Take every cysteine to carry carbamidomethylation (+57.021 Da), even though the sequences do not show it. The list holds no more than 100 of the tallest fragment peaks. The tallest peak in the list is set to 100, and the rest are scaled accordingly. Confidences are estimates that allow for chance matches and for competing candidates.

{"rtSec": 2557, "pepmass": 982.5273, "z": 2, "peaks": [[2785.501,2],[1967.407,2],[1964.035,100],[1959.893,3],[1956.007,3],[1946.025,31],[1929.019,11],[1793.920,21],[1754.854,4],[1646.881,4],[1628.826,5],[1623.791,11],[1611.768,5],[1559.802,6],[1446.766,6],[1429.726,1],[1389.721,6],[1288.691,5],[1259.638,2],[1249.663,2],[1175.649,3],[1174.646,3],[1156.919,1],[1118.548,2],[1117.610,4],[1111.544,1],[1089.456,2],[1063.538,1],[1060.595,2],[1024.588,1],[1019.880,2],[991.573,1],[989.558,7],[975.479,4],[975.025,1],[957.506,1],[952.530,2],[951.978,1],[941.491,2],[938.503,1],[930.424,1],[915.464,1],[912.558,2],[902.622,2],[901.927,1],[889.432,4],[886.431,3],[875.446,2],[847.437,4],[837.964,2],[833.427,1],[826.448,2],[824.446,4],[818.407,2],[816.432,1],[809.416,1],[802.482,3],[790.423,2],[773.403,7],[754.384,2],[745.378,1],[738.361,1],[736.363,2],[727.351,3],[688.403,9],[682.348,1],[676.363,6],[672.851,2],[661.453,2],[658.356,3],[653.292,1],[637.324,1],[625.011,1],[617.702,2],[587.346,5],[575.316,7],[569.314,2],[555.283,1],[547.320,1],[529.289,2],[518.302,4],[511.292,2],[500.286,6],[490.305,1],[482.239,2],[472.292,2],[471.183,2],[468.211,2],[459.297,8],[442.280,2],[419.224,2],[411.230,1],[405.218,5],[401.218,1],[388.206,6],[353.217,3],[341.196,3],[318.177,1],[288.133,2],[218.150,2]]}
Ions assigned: 218.150 is y2 +AK, 459.297 is y4 +QL, 587.346 is y5 +Q, 688.403 is y6 +T, 989.558 is y9 +STL, 1060.595 is y10 +A, 1117.610 is y11 +G, 1174.646 is y12 +G, 1288.691 is y13 +N, 1389.721 is y14 +T, 1446.766 is y15 +G, 1646.881 is y17 +SL, 1793.920 is y18 +F, 318.177 is b3 +AVF, 405.218 is b4 +S, 518.302 is b5 +L, 575.316 is b6 +G, 676.363 is b7 +T, 790.423 is b8 +N, 847.437 is b9 +G, 975.479 is b11 +GA, 1429.726 is y15-NH3, 938.503 is y19-NH3^2, 500.286 is b5-H2O, 658.356 is b7-H2O, 886.431 is b10-H2O, 1259.638 is b14-NH3, 490.305 is a5, 547.320 is a6, 1964.035 is precursor, 1175.649 is y12 iso1
Assignment: AVFSLGTNGGASTLTQQLAK
P(correct): 99%
Other candidates: nothing close
Theoretical neutral mass: 1963.0375 Da
Error: +1.3 ppm
Explained intensity: 55%
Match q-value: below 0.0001
Order taken from the database: A1-V2, S12-L14, Q17-L18, A19-K20

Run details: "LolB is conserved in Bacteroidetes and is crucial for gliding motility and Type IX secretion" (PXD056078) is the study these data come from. Derived from Flavobacterium johnsoniae. Proteins were digested with trypsin. For these measurements the instrument was timsTOF Pro.